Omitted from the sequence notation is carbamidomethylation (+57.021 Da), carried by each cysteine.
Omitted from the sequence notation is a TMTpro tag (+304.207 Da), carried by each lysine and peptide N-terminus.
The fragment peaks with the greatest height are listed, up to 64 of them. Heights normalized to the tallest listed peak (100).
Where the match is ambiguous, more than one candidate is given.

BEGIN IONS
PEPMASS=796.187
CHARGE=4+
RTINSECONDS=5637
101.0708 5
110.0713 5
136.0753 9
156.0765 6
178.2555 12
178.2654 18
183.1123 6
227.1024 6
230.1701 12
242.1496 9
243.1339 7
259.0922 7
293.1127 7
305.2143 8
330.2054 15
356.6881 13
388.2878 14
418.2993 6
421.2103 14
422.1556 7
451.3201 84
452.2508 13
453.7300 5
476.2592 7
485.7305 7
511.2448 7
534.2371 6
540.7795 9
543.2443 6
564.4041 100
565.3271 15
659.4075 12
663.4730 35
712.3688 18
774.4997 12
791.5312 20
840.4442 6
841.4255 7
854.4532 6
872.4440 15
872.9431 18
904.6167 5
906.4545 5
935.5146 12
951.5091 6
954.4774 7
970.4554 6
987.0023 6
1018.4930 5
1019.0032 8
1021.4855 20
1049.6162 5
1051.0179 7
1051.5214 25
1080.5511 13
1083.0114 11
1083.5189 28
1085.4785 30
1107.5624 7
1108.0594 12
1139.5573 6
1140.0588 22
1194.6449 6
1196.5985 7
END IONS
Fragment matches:
imm Q	101.0708
imm Y	136.0753
internal PE	227.1024
internal LQ	242.1496
internal EL	243.1339
internal EE	259.0922
internal YE	293.1127
whole tag	305.2143
internal YEE	422.1556
y(1)	451.3201
b(1)	452.2508
y(2)	564.4041
internal PEK	659.4075
y(3)	663.4730
b(3)	712.3688
y(4)-NH3	774.4997
y(4)	791.5312
internal EKYE	854.4532
b(9)(2+)	872.4440
b(9)(2+) 13C	872.9431
y(5)	904.6167
b(5)-CH4SO	906.4545
internal PEKYE	951.5091
b(5)	970.4554
b(11)(2+)	1018.4930
b(11)(2+) 13C	1019.0032
b(6)-CH4SO	1021.4855
internal PEKYEE	1080.5511
b(12)(2+)	1083.0114
b(12)(2+) 13C	1083.5189
b(6)	1085.4785
b(13)(2+)	1139.5573
Leading candidate: M(ox)LM(ox)EEDPEKYEELLQVIK
Certainty: 0.99
Alternatives: none
Elemental formula: C123[13C]21H236N24[15N]6O44S2; Calculated mass: 3180.7120 Da; Share of listed intensity explained: 63%; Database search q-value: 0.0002; Protein: NADPH-dependent 3-demethoxyubiquinone 3-hydroxylase, mitochondrial (Coq7, P97478); Location: 155-172; Species: Mus musculus; Neutral mass: 3180.719 Da

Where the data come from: Taxon: Mus musculus. Proteolytic enzyme: trypsin. Recorded with HCD fragmentation (instrument: Orbitrap Fusion Lumos).